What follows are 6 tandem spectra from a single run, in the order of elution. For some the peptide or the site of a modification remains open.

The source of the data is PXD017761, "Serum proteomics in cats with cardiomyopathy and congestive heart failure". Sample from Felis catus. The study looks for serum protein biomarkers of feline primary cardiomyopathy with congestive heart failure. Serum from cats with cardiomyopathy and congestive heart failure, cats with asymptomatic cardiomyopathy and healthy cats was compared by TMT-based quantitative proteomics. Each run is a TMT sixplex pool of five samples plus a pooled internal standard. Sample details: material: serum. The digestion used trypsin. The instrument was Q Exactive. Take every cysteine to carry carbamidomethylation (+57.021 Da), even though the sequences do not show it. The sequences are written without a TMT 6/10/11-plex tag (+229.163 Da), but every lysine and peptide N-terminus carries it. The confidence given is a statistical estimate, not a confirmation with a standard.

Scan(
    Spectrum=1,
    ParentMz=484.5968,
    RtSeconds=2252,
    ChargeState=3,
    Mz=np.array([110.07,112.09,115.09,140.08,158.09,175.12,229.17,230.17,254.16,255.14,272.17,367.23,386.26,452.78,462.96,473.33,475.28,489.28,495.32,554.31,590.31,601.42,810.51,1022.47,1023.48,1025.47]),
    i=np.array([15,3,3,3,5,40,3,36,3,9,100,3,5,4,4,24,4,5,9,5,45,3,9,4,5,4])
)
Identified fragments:
- 175.12: y1
- 272.17: y2
- 489.28: b4++
- 590.31: b6++
- 158.09: y1-NH3
- 254.16: y2-H2O
- 255.14: y2-NH3
- 112.09: R-NH3 immonium
- 230.17: intact tag
Suggested sequence: KCTESDPR selected as M+1
Posterior probability: 0.65
Alternatives: something unlisted - 0.35

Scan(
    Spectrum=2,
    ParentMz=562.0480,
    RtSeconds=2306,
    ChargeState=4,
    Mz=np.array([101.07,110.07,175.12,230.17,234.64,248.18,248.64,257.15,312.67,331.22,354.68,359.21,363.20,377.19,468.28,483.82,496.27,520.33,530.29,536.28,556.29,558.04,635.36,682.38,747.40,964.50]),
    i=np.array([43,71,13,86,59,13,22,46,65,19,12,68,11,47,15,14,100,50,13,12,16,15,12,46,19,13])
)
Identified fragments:
- 520.33: y3
- 635.36: y4
- 682.38: y8++
- 359.21: b1
- 496.27: b2
- 248.64: b2++
- 312.67: b3++
- 377.19: b4++
- 331.22: a1
- 468.28: a2
- 101.07: Q immonium
- 110.07: H immonium
- 230.17: intact tag
Suggested sequence: EHQEENQKEN[Deamidated]KGS
Posterior probability: 0.45
Alternatives: something unlisted - 0.55

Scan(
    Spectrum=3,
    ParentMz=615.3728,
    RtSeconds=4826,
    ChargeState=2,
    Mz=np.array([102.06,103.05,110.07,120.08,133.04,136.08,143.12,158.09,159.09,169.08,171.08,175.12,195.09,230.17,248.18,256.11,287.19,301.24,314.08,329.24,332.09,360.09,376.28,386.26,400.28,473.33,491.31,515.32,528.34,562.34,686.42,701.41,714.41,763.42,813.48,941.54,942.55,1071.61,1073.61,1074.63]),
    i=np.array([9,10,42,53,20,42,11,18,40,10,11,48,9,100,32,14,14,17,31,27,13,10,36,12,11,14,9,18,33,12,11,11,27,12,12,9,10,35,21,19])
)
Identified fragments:
- 175.12: y1
- 701.41: y6
- 400.28: b2
- 528.34: b4
- 813.48: b6
- 941.54: b8
- 158.09: y1-NH3
- 102.06: E immonium
- 230.17: intact tag
- 942.55: b8 M+1
Suggested sequence: AVGAERGALR selected as M+1
Posterior probability: 0.98

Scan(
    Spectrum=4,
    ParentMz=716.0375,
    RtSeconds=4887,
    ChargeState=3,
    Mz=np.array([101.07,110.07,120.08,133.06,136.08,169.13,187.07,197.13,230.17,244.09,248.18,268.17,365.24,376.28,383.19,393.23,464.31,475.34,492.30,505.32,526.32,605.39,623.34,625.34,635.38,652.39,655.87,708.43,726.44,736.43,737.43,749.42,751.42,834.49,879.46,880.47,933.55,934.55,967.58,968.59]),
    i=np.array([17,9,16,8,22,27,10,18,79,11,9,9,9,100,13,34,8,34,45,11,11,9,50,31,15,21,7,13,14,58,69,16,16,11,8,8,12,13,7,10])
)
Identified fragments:
- 376.28: y1
- 475.34: y2
- 635.38: y3
- 749.42: y4
- 393.23: b1
- 492.30: b2
- 623.34: b3
- 736.43: b4
- 365.24: a1
- 464.31: a2
- 708.43: a4
- 169.13: internal-PV-CO
- 187.07: internal-AD
- 197.13: internal-PV
- 244.09: internal-DQ
- 268.17: internal-PVA
- 383.19: internal-PVAD
- 101.07: Q immonium
- 136.08: Y immonium
- 230.17: intact tag
Suggested sequence: YVMLPVADQENCVK with a sodium ion in place of a proton (+21.982 Da); the site is not settled
Posterior probability: 0.90

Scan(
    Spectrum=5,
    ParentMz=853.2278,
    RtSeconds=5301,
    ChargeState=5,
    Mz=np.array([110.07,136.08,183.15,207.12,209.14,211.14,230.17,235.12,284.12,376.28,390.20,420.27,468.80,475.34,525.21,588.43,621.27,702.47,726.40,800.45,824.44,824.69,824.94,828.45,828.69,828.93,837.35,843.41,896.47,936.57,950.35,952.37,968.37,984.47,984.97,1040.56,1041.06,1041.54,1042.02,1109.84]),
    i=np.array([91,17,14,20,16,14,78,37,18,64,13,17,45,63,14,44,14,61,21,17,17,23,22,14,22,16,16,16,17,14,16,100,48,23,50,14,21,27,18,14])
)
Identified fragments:
- 376.28: y1
- 475.34: y2
- 588.43: y3
- 702.47: y4
- 420.27: y5++
- 468.80: y6++
- 800.45: y16+++
- 390.20: b1
- 621.27: b3
- 837.35: b5
- 952.37: b6
- 183.15: internal-PL-CO
- 207.12: internal-PH-CO
- 211.14: internal-PL
- 235.12: internal-PH
- 110.07: H immonium
- 136.08: Y immonium
- 230.17: intact tag
Suggested sequence: CCATDDPPACYAH[Oxidation]VFDEFKPLVEEPHNLVK
Posterior probability: 0.15
Alternatives: CCATDDPPACYAHVFDEFKP[Oxidation]LVEEPHNLVK - 0.10; CCATDDPP[Oxidation]ACYAHVFDEFKPLVEEPHNLVK - 0.10; something unlisted - 0.65
Same sequence; the site is what is uncertain.

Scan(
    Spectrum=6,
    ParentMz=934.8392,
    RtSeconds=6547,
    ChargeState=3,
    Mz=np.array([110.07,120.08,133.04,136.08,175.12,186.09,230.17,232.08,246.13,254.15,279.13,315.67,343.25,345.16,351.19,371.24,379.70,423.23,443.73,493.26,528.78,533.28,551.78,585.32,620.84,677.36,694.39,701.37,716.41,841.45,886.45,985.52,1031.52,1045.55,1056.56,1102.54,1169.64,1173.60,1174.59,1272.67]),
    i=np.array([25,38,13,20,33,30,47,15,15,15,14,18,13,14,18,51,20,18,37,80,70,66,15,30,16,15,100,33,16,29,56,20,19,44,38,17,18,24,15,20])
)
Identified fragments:
- 1045.55: y6
- 1102.54: y7
- 551.78: y7++
- 1173.60: y8
- 1272.67: y9
- 701.37: y10++
- 841.45: b11-NH3++
- 110.07: H immonium
- 133.04: C(cam) immonium
- 230.17: intact tag
Suggested sequence: SLPEAEWKEVAGDTHRCK selected as M+2
Posterior probability: 0.50
Alternatives: SGFLHDGGSSSLLRRPVMEAVSLR selected as M+2 - 0.10; something unlisted - 0.40
More than one sequence is compatible with the scan.